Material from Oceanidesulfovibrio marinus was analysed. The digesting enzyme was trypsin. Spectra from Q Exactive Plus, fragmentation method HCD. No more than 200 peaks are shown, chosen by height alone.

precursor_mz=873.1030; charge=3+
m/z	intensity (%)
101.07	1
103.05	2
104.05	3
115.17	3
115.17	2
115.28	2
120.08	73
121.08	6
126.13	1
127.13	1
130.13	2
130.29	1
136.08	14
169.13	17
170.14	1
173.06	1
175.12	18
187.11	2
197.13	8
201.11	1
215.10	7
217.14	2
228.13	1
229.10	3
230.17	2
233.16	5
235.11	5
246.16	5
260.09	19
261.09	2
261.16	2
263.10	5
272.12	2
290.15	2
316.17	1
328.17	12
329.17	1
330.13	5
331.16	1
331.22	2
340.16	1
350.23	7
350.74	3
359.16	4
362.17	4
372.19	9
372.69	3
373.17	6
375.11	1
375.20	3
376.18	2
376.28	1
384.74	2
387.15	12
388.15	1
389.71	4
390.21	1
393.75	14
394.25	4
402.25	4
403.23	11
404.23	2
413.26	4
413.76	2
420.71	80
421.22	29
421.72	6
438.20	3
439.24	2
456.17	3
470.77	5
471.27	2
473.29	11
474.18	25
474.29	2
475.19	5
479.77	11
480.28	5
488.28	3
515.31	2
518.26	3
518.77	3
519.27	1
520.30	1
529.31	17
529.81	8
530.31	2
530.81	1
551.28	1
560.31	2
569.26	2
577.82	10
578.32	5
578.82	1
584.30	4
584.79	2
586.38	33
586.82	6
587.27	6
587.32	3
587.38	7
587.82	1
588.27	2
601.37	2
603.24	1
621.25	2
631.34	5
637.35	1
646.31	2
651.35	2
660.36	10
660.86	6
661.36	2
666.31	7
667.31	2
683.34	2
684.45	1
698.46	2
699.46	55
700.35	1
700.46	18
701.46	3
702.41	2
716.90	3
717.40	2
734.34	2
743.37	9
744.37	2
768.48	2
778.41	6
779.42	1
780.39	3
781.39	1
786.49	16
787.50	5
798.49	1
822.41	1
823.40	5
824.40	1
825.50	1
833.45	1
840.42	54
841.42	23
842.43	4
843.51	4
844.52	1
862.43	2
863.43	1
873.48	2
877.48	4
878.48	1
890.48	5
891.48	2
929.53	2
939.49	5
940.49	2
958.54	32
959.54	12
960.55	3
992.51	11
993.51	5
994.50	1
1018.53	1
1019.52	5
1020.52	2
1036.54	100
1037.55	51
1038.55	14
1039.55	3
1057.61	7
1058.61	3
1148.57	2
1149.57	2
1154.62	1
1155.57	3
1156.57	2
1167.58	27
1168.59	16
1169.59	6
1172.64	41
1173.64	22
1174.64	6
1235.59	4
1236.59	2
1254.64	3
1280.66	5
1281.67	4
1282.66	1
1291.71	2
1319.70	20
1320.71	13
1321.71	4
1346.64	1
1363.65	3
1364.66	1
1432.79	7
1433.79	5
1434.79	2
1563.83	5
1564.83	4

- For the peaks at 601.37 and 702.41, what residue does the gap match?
  The spacing comes out at 101.04. That corresponds to threonine (T), residue mass 101.05.

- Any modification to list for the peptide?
  Yes, report a TMT 6/10/11-plex tag on the N-terminus.

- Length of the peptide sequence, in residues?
  Number of residues: 21.

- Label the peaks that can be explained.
  y1 +R = 175.12; y2 +A = 246.16; y3 +E = 375.20; y4 +L = 488.28; y5 +L = 601.37; y6 +T = 702.41; y7 +M = 833.45; y8 +G = 890.48; y9 +E = 1019.52; y10 +E = 1148.57; y11 +S = 1235.59; y12 +Q = 1363.65; b3 +[TMT6plex]-MAQ = 560.31; b4 +A = 631.34; b5 +F = 778.41; b6 +V = 877.48; b7 +D = 992.51; b8 +Y = 1155.57; b9 +V = 1254.64; y12-17 = 1346.64; immonium Q = 101.07; immonium M = 104.05; immonium F = 120.08; immonium Y = 136.08; tag ion = 230.17; tag reporter = 126.13; tag reporter = 127.13; tag reporter = 130.13; immonium F M+1 = 121.08; b5 M+1 = 779.42; b6 M+1 = 878.48; y8 M+1 = 891.48; b7 M+1 = 993.51; y9 M+1 = 1020.52; y10 M+1 = 1149.57; b8 M+1 = 1156.57; y11 M+1 = 1236.59; y12 M+1 = 1364.66

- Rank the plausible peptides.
  1. [TMT6plex]-MAQAFVDYVQSEEGMTLLEAR: confident, 99%
Probable second peptide in the scan: [TMT6plex]-TAALLSGDVDFIM[Oxidation]PVPPQDLDR/3 at m/z 872.46, with y2 = 290.15; b2 = 402.25; y3 = 403.23; b3 = 473.29; y4 = 518.26; b4 = 586.38; y5 = 646.31; b5 = 699.46; y6 = 743.37; b6 = 786.49; y7 = 840.42; b7 = 843.51; y8 = 939.49; b8 = 958.54; y9 = 1036.54; b9 = 1057.61; b10 = 1172.64; b11 = 1319.70; b12 = 1432.79